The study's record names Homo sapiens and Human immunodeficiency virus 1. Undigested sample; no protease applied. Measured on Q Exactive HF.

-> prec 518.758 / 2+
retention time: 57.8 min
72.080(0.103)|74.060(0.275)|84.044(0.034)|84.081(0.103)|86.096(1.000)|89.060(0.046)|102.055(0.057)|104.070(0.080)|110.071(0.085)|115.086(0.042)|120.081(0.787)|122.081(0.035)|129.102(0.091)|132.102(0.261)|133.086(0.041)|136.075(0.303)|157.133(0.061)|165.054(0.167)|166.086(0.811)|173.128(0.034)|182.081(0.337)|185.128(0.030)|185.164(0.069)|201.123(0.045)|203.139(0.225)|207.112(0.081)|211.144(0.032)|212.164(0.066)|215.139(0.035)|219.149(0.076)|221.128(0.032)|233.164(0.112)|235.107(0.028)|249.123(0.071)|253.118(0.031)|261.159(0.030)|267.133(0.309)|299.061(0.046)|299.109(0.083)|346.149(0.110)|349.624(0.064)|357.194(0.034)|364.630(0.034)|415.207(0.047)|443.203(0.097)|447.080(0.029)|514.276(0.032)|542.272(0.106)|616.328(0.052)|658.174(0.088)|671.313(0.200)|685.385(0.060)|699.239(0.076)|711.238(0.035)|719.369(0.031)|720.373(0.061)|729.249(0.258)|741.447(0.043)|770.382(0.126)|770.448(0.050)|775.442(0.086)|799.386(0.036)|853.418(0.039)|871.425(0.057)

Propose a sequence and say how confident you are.
AAYHVEVTF
Probability: 0.99

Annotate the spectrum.
imm V 72.080; imm T 74.060; imm E-H2O 84.044; imm E 102.055; imm H 110.071; a2 115.086; imm F 120.081; imm Y 136.075; y1 166.086; y2-H2O 249.123; y2 267.133; a4 415.207; b4 443.203; a5 514.276; b5 542.272; b6 671.313; b7 770.382; b8-H2O 853.418; b8 871.425

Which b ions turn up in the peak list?
b4, b5, b6, b7 and b8.